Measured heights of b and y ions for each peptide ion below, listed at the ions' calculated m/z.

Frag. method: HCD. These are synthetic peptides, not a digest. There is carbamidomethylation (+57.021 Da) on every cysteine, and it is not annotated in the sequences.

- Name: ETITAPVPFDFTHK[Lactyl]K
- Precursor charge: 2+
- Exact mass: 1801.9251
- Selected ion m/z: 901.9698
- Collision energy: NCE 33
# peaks
147.113 = 0.04 <y1> | 231.098 = 0.18 <b2>
344.182 = 0.03 <b3> | 347.229 = 0.10 <y2>
445.229 = 0.06 <b4> | 484.288 = 0.18 <y3>
497.753 = 0.01 <y7++> | 516.266 = 0.03 <b5>
546.280 = 0.21 <y8++> | 585.336 = 0.14 <y4>
595.814 = 0.01 <y9++> | 613.319 = 0.01 <b6>
644.340 = 0.02 <y10++> | 679.859 = 0.02 <y11++>
732.404 = 0.17 <y5> | 847.431 = 0.10 <y6>
994.499 = 0.05 <y7> | 1091.552 = 0.97 <y8>
1190.620 = 0.08 <y9> | 1287.673 = 1.00 <y10>
1358.710 = 0.18 <y11> | 1459.758 = 0.15 <y12>

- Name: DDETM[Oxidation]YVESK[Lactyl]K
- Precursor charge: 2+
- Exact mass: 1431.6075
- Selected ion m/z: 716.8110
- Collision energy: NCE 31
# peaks
147.113 = 0.49 <y1> | 231.061 = 0.66 <b2>
347.229 = 0.27 <y2> | 360.104 = 0.55 <b3>
434.261 = 0.63 <y3> | 461.151 = 0.18 <b4>
486.739 = 0.06 <y7++> | 537.263 = 0.07 <y8++>
563.304 = 0.68 <y4> | 608.187 = 0.09 <b5>
662.372 = 0.60 <y5> | 771.250 = 0.06 <b6>
825.435 = 1.00 <y6> | 870.319 = 0.01 <b7>
972.471 = 0.22 <y7> | 1073.518 = 0.21 <y8>
1086.393 = 0.01 <b9> | 1202.561 = 0.01 <y9>
1317.588 = 0.01 <y10>

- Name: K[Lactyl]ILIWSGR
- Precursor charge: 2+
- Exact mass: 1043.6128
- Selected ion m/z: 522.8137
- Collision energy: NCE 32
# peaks
175.119 = 0.17 <y1> | 232.140 = 0.02 <y2>
253.130 = 0.01 <y4++> | 309.672 = 0.01 <y5++>
314.207 = 0.32 <b2> | 319.172 = 0.12 <y3>
366.214 = 0.01 <y6++> | 427.292 = 0.20 <b3>
505.252 = 0.39 <y4> | 540.376 = 0.01 <b4>
618.336 = 0.35 <y5> | 726.455 = 0.01 <b5>
731.420 = 1.00 <y6> | 813.487 = 0.01 <b6>
844.504 = 0.13 <y7>

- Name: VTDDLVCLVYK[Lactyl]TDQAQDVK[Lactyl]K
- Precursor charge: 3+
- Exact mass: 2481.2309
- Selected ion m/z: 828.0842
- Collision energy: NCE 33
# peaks
147.113 = 0.31 <y1> | 201.123 = 0.28 <b2>
316.150 = 0.12 <b3> | 345.195 = 0.09 <y5++>
347.229 = 0.91 <y2> | 431.177 = 0.27 <b4>
446.297 = 0.29 <y3> | 544.261 = 0.38 <b5>
561.324 = 0.48 <y4> | 643.330 = 0.21 <b6>
652.838 = 0.04 <y10++> | 689.383 = 0.32 <y5>
734.370 = 0.04 <y11++> | 760.420 = 0.53 <y6>
888.479 = 0.30 <y7> | 1003.505 = 0.60 <y8>
1104.553 = 1.00 <y9> | 1304.669 = 0.38 <y10>
1467.733 = 0.45 <y11> | 1566.801 = 0.09 <y12>

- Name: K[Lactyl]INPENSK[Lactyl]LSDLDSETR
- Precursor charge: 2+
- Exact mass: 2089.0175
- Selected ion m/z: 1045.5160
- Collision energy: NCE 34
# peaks
175.119 = 0.74 <y1> | 276.167 = 0.47 <y2>
314.207 = 0.72 <b2> | 405.209 = 0.07 <y3>
428.250 = 0.97 <b3> | 492.241 = 1.00 <y4>
607.268 = 0.35 <y5> | 628.330 = 0.08 <b10++>
654.346 = 0.10 <b5> | 720.352 = 0.79 <y6>
831.894 = 0.11 <y14++> | 835.379 = 0.44 <y7>
855.421 = 0.09 <b7> | 922.411 = 0.90 <y8>
1035.495 = 0.89 <y9> | 1235.611 = 0.32 <y10>
1322.643 = 0.27 <y11> | 1436.686 = 0.39 <y12>
1565.729 = 0.12 <y13> | 1662.782 = 0.43 <y14>
1776.825 = 0.10 <y15>

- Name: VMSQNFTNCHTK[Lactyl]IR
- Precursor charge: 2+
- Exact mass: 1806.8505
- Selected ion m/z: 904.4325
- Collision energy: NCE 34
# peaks
175.119 = 1.00 <y1> | 231.116 = 0.79 <b2>
288.203 = 0.46 <y2> | 318.148 = 0.22 <b3>
446.207 = 0.09 <b4> | 488.319 = 0.68 <y3>
560.250 = 0.21 <b5> | 589.367 = 0.99 <y4>
707.318 = 0.07 <b6> | 726.426 = 0.81 <y5>
1248.615 = 0.08 <y9>

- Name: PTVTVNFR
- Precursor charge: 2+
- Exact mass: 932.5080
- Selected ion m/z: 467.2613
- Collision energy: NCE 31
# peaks
175.119 = 0.10 <y1> | 199.108 = 0.49 <b2>
298.176 = 0.06 <b3> | 318.677 = 0.01 <y5++>
322.187 = 0.03 <y2> | 368.211 = 0.01 <y6++>
399.224 = 0.03 <b4> | 418.735 = 0.01 <y7++>
436.230 = 0.12 <y3> | 498.292 = 0.01 <b5>
535.299 = 0.18 <y4> | 612.335 = 0.02 <b6>
636.346 = 0.76 <y5> | 735.415 = 1.00 <y6>
836.462 = 0.77 <y7>